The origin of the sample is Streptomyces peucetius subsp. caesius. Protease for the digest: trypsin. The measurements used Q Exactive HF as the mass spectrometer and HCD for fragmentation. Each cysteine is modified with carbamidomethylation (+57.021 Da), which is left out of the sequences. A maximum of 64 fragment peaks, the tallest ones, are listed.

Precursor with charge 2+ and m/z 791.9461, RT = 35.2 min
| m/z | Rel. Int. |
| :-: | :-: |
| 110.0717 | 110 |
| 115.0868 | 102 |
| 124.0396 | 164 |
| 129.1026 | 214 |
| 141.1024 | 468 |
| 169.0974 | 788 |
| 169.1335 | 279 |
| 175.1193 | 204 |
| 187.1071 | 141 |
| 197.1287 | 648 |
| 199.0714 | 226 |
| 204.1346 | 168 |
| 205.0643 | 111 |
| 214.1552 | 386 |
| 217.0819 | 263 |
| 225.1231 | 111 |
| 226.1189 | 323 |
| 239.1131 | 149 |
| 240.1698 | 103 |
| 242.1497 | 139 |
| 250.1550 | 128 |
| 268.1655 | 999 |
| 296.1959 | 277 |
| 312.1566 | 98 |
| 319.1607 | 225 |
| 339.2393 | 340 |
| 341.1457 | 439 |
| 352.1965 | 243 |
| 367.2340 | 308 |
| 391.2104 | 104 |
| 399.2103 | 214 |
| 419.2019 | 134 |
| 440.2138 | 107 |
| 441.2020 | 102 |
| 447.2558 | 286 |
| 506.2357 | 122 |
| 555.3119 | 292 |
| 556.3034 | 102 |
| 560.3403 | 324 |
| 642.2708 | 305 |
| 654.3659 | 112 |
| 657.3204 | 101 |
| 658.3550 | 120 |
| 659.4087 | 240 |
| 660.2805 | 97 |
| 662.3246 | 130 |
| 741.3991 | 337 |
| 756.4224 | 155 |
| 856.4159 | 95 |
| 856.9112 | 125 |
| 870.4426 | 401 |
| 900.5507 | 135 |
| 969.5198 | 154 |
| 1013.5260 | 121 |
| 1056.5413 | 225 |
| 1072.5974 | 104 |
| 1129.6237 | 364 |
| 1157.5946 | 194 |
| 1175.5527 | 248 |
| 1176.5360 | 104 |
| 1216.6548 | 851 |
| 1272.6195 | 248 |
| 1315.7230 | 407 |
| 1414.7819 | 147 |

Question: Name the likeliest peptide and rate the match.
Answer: APVVSGGDAAVVLKDGK (confidence 0.99)

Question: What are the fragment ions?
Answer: y2 (204.1346), y3 (319.1607), y4 (447.2558), y5 (560.3403), y6 (659.4087), y9 (900.5507), y11 (1072.5974), y12 (1129.6237), y13 (1216.6548), y14 (1315.7230), y15 (1414.7819), y16(2+) (756.4224), b2 (169.0974), b3 (268.1655), b4 (367.2340), y1-18 (129.1026), y2-17 (187.1071), y12-18(2+) (556.3034), b3-18 (250.1550), a2 (141.1024), a3 (240.1698), a4 (339.2393), PV-28 internal (169.1335), PV internal (197.1287), AAV internal (242.1497), PVV internal (296.1959)

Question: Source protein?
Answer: ABC transporter substrate-binding protein (OGH68_29310, A0ABY6IDS2), residues 319 to 335.

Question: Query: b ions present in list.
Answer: b2, b3 and b4.

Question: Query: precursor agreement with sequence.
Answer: The theoretical m/z is 791.9436, which gives an error of +3.2 ppm.

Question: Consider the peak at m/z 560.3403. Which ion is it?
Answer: m/z: 560.3403 | Ion: y5 | Description: the last 5 residues (LKDGK), charge 1+